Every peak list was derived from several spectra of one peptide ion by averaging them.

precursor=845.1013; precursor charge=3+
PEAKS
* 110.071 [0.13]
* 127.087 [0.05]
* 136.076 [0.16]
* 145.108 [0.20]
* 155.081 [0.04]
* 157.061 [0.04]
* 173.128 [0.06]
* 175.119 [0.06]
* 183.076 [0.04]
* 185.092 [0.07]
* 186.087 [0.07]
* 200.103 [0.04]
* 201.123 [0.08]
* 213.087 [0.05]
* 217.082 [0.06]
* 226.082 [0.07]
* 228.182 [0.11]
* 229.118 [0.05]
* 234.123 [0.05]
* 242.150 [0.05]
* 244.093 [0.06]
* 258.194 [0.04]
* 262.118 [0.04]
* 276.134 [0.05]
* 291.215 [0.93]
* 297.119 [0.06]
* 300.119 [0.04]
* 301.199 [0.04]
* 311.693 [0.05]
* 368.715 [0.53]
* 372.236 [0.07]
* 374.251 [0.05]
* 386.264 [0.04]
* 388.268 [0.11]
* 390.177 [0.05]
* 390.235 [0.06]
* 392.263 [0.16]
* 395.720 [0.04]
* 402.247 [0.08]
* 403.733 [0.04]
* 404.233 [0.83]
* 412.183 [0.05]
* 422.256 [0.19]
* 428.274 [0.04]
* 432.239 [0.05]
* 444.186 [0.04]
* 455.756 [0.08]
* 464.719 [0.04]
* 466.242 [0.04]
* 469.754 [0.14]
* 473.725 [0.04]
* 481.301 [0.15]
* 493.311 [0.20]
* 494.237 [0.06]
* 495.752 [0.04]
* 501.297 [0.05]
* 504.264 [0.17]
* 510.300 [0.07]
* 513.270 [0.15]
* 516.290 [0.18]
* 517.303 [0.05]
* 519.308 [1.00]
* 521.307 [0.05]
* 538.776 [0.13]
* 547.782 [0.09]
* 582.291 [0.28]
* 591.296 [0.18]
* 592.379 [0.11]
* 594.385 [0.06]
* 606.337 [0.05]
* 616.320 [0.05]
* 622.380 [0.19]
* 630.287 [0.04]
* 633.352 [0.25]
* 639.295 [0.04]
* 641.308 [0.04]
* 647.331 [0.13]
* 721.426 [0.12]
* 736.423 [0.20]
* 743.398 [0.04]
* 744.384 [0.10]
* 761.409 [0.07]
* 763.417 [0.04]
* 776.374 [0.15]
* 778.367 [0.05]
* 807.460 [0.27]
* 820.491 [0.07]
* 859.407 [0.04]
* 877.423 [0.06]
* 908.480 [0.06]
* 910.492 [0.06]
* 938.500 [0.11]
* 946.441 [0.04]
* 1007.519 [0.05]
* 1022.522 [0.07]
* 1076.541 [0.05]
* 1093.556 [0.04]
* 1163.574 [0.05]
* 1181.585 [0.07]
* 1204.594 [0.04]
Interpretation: (+144.10)-INHLNAMSSSIQANFQNPMK(+144.10)
Match confidence: confident
Intensity explained: 64%
Species: Plasmodium falciparum
Order not fixed by the main ion series: H3-L4, S9-Q12
Fragment matches:
mz,ion
110.071,imm H
145.108,whole tag
173.128,int. SI-CO
186.087,int. NA
200.103,int. QA
201.123,int. SI
234.123,int. NF-CO
242.150,int. IQ
258.194,b1
262.118,int. NF
276.134,int. FQ
291.215,y1
311.693,b4++
368.715,b5++
372.236,b2
390.177,int. NFQ
395.720,b6-NH3++
404.233,b6++
422.256,y2
469.754,b7++
481.301,a3
501.297,y3-H2O
504.264,b8-H2O++
513.270,b8++
519.308,y3
547.782,b9-H2O++
591.296,b10-H2O++
594.385,a4
616.320,y4-NH3
622.380,b4
633.352,y4
736.423,b5
744.384,y5-NH3
761.409,y5
807.460,b6
908.480,y6
910.492,a7
938.500,b7
1007.519,b8-H2O
1022.522,y7
1076.541,y8-NH3
1093.556,y8
1181.585,b10-H2O
1204.594,y9-NH3

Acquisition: In terms of species, the sample is from Plasmodium falciparum. These are HCD spectra.